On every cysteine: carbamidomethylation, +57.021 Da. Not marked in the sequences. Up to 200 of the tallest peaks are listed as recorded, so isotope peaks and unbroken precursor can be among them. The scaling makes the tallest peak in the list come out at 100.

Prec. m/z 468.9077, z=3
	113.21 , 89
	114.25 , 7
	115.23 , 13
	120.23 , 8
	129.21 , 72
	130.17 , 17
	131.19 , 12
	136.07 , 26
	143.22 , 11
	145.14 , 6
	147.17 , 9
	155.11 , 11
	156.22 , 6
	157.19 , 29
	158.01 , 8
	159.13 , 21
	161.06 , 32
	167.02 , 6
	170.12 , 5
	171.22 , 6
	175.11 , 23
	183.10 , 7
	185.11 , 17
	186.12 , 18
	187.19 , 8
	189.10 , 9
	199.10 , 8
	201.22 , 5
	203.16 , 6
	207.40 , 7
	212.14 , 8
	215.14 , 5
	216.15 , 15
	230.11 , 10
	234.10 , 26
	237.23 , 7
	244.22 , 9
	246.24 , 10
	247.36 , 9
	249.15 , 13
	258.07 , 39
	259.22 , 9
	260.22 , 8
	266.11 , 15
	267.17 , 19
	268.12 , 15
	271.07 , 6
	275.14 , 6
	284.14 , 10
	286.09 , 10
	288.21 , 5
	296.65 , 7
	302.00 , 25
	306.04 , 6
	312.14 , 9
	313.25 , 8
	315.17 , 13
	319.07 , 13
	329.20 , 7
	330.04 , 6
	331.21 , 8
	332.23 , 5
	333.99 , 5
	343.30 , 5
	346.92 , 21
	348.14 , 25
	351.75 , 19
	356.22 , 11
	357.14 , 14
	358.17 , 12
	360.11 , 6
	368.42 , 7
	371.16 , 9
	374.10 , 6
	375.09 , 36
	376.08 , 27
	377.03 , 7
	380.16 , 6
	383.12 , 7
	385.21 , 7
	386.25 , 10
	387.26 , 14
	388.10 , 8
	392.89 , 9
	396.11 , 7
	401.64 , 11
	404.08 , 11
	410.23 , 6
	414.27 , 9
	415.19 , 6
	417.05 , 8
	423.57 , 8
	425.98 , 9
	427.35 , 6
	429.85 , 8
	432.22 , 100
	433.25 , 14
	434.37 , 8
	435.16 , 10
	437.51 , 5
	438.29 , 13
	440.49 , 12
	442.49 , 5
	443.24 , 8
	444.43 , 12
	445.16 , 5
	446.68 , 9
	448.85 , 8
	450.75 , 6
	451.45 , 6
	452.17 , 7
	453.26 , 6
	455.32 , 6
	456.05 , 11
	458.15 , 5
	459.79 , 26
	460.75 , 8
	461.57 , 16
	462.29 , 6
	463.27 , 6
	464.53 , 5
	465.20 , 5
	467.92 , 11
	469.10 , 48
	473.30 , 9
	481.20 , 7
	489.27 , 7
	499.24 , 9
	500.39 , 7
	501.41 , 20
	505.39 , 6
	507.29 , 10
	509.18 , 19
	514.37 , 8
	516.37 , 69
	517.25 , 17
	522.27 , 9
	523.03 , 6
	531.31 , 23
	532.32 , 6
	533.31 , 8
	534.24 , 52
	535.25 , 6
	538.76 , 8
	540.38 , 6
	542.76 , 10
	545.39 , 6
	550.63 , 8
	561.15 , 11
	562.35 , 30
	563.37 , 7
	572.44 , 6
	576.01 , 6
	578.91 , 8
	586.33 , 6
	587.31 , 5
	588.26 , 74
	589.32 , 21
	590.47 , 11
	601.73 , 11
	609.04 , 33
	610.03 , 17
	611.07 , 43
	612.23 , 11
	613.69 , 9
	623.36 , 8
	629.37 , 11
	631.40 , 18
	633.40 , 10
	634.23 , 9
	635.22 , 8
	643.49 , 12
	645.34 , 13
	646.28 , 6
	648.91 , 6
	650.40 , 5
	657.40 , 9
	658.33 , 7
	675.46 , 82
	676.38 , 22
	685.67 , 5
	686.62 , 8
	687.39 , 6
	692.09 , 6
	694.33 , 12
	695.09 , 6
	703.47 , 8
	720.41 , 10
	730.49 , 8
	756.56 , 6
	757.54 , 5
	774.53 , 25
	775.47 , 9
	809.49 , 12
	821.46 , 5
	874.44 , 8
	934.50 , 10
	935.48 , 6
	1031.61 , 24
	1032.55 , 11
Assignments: 175.11 = y1 +R; 288.21 = y2 +I; 375.09 = y3 +S; 432.22 = y4 +G; 531.31 = y5 +V; 588.26 = y6 +G; 675.46 = y7 +S; 774.53 = y8 +V; 934.50 = y9 +C; 1031.61 = y10 +P; 516.37 = y10++; 609.04 = y12++ +GK; 189.10 = b2 +GM; 374.10 = b4 +GK; 631.40 = b6 +PC; 874.44 = b9 +VSG; 161.06 = a2; 433.25 = y4 M+1; 532.32 = y5 M+1; 589.32 = y6 M+1; 676.38 = y7 M+1; 775.47 = y8 M+1; 935.48 = y9 M+1; 1032.55 = y10 M+1
Leading candidate: GMGKPCVSGVGSIR, 99%
Modified residues: only the fixed ones | Formula: C57H101N19O18S2 | Theoretical neutral mass: 1403.7013 Da | Precursor neutral mass: 1403.701 Da | Order not shown by the fragments: G1-M2, G3-K4

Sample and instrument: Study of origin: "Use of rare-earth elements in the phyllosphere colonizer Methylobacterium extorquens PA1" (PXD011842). This sample is of Methylorubrum extorquens PA1 origin. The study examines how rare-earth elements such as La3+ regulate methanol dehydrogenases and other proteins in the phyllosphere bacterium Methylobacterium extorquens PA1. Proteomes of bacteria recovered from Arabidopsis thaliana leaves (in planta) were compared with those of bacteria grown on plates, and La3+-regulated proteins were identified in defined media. Sample details: strain: PA1; material: bacterial cells; setting: in planta (Arabidopsis thaliana phyllosphere). Cleavage enzyme: trypsin. MS/MS on Orbitrap Fusion, fragmentation by HCD. Fragment m/z values are accurate only to about 0.5.